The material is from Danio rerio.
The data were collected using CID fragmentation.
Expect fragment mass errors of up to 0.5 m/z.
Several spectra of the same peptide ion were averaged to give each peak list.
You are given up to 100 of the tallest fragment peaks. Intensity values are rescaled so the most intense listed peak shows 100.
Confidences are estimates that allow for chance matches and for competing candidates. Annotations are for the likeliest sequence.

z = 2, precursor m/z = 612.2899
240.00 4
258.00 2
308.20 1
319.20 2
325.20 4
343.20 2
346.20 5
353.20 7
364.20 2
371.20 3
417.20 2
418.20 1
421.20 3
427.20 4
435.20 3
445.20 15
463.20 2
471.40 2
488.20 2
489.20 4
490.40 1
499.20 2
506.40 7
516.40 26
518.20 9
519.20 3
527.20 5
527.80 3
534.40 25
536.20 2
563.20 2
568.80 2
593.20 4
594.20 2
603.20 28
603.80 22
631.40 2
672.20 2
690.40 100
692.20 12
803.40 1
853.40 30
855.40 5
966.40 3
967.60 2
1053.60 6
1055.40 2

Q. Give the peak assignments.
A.
* 690.40 = y6
* 853.40 = y7
* 603.20 = precursor-H2O++
* 516.40 = b5-H2O
* 534.40 = b5
* 518.20 = y4-H2O or y9-H2O++
* 506.40 = a5
* 353.20 = b4-H2O
* 1053.60 = y9
* 427.20 = y7++
* 593.20 = y5
* 371.20 = b4
* 421.20 = y3
* 966.40 = y8
* 536.20 = y4
* 343.20 = a4
* 258.00 = b3
* 631.40 = b6
* 967.60 = y8 13C
* 803.40 = b8

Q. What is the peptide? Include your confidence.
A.
* VASLYPGDMDR [near certain, 99%]

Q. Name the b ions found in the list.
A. b3, b4, b5, b6 and b8.